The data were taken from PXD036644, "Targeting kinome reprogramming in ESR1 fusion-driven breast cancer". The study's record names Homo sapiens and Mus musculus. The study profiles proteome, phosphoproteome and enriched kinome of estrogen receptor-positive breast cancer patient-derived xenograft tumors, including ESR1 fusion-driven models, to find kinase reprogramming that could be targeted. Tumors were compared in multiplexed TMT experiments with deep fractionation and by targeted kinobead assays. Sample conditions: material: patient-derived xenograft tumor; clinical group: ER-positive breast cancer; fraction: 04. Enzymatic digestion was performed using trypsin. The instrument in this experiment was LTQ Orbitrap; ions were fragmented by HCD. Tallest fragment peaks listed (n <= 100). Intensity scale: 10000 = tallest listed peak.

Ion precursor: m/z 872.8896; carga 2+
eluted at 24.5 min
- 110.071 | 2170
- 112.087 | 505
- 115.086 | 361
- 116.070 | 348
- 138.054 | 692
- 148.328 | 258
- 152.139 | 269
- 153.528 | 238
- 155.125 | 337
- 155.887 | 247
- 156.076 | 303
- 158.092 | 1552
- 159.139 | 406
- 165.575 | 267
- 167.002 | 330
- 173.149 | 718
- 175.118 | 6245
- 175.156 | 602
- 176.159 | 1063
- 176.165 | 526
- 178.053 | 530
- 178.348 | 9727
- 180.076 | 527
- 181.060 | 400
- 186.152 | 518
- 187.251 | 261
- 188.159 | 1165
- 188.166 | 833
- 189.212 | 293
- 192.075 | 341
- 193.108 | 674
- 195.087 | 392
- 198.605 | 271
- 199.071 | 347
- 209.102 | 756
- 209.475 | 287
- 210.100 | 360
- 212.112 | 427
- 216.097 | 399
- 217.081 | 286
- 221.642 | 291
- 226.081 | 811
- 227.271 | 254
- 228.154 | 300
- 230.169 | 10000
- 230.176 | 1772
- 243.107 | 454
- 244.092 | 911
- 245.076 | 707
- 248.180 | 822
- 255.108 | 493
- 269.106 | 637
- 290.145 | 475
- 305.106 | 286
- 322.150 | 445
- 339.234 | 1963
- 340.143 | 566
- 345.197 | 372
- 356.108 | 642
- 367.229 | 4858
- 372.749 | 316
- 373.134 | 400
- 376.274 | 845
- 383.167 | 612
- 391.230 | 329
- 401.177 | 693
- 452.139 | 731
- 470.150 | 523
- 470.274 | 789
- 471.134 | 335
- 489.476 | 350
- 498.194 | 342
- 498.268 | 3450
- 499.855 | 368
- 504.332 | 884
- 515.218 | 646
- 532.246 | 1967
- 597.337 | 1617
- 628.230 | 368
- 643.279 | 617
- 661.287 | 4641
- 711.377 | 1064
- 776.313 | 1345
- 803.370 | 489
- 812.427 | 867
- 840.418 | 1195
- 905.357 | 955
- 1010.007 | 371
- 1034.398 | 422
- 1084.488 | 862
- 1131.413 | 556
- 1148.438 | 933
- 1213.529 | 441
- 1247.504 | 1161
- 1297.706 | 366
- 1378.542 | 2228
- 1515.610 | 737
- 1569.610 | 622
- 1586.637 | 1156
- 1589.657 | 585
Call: [TMT6plex]-HMVNEEDENQDR, probability 99%
Modified residues: a TMT 6/10/11-plex tag on the N-terminus | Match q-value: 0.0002 | From protein: Nexilin (Nexn, Q7TPW1) | Protein's organism: Mus musculus | Precursor neutral mass: 1743.765 Da
Annotated peaks: 110.071 = imm(H) | 112.087 = imm(R-NH3) | 158.092 = y1-NH3 | 175.118 = y1 | 216.097 = int. NE-CO | 217.081 = int. ED-CO | 226.081 = int. NE-H2O | 230.169 = whole tag | 243.107 = int. NQ | 244.092 = int. NE | 245.076 = int. ED | 290.145 = y2 | 339.234 = a1 | 367.229 = b1 | 373.134 = int. NEE | 401.177 = y3-NH3 | 470.274 = a2 | 498.268 = b2 | 515.218 = y4-NH3 | 532.246 = y4 | 597.337 = b3 | 643.279 = y5-H2O | 661.287 = y5 | 711.377 = b4 | 776.313 = y6 | 812.427 = a5 | 840.418 = b5 | 905.357 = y7 | 1034.398 = y8 | 1084.488 = b7 | 1131.413 = y9-NH3 | 1148.438 = y9 | 1213.529 = b8 | 1247.504 = y10 | 1378.542 = y11